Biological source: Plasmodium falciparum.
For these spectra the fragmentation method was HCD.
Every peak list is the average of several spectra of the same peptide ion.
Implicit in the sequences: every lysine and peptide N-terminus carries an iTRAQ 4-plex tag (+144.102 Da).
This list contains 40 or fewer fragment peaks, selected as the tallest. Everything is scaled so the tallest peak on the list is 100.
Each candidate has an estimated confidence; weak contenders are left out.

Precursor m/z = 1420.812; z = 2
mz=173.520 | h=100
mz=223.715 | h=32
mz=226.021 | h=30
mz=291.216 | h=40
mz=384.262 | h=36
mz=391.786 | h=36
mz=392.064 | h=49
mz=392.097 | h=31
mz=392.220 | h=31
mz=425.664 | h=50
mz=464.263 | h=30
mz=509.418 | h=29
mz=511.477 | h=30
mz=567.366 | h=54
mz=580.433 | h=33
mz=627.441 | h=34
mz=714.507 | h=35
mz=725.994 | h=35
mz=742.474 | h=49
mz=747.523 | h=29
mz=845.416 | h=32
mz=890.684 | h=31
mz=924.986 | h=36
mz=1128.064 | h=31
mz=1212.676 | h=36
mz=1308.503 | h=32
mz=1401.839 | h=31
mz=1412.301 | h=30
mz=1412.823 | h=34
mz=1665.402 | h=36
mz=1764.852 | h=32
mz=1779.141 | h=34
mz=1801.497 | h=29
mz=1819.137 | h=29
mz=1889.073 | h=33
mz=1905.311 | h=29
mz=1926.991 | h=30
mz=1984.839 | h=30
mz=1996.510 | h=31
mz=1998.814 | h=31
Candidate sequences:
1. KPLDNIKDNVGKMEDYIK, probability 90%
Modifications: only the fixed ones | Formula: C113[13C]15H214N29[15N]5O35S | Calculated monoisotopic mass: 2839.6087 Da | Cleavages seen: 5 of 17 | Order not shown by the fragments: P2-L3, N5-D15, Y16-I17
Peak labels: 291.216 y1; 567.366 y3; 627.441 b3; 742.474 b4; 1212.676 y17++; 1412.301 p-NH3++; 1412.823 p-NH3++ iso1